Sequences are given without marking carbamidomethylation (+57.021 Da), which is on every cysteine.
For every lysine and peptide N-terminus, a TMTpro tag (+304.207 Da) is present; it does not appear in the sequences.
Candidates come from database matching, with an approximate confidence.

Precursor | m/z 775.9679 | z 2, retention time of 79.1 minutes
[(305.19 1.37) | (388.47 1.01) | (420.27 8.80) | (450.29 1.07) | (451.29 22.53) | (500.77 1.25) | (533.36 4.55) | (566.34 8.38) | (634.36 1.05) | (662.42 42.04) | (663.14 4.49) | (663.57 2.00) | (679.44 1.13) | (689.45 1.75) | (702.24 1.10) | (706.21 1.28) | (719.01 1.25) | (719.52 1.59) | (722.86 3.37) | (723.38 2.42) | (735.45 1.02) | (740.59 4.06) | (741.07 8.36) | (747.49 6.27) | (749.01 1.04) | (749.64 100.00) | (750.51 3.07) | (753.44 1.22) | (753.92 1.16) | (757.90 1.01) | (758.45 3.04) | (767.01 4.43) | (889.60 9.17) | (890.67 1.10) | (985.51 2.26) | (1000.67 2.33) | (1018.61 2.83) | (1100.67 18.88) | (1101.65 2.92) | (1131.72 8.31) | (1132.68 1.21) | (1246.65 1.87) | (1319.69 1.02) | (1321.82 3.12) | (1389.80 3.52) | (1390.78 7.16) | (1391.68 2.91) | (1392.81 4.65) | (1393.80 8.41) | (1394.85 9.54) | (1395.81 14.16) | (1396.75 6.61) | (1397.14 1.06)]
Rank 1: DLEIPLDK
P(correct): 99%
Modified residues: only the fixed ones; Mass error: -0.0 ppm; Bond coverage: 6 of 7; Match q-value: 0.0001; Source protein: 3-ketoacyl-CoA thiolase, Acetyl-CoA acetyltransferase (KY5_3277, A0A291Q9Z2); Residues: 341-348; Neutral mass: 1549.921 Da
Fragment matches: 420.27 [b1]; 451.29 [y1]; 533.36 [b2]; 566.34 [y2]; 634.36 [a3]; 662.42 [b3]; 679.44 [y3]; 747.49 [a4]; 767.01 [parent-18^2]; 889.60 [y5]; 890.67 [y5 iso1]; 985.51 [b6]; 1000.67 [y6-18]; 1018.61 [y6]; 1100.67 [b7]; 1101.65 [b7 iso1]; 1131.72 [y7]; 1132.68 [y7 iso1]

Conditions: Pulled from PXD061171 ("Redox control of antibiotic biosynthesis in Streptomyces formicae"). The sample material stems from Streptomyces formicae. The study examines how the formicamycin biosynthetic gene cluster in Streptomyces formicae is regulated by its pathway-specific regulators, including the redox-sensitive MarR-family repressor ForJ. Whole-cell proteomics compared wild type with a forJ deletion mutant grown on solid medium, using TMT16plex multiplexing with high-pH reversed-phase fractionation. The sample: material: whole-cell biomass; medium: SFM agar; time: 5 days growth. For digestion, trypsin was used. Peptides were fragmented with CID and the spectra were recorded on Orbitrap Eclipse. The fragment scans are low resolution (about ±0.5 m/z).